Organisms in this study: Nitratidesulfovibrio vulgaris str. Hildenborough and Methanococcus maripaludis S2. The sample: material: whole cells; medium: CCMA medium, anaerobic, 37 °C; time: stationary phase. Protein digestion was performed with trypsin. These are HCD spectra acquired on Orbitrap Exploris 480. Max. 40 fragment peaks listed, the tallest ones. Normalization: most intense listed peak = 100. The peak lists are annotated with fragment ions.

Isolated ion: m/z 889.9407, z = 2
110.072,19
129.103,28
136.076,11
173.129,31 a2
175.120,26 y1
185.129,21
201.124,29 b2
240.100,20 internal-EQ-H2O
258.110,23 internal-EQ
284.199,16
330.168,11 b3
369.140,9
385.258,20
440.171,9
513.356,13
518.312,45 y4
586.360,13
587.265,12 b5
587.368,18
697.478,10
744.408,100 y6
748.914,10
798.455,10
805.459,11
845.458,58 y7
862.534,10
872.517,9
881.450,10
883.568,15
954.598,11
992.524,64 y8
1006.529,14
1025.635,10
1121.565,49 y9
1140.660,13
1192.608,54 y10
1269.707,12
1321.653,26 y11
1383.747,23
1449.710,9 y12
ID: SLEQEAEFTPEPFVR (99%)
Elemental formula: C80H119N19O27; Theoretical neutral mass: 1777.8523 Da; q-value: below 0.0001; From protein: Uncharacterized protein (DVU_0939, Q72DJ0); Residues: 37-51; Order not fixed by the main ion series: S1-L2, P10-E11, P12-V14
Further peaks fit a co-eluting peptide: LAVLNEDAAWAIKPIR (2+), giving 185.13 b2, 284.20 b3, 385.26 y3, 513.36 y4, 697.48 y6, 954.60 y8, 1025.64 y9, 1140.66 y10, 1269.71 y11, 1383.75 y12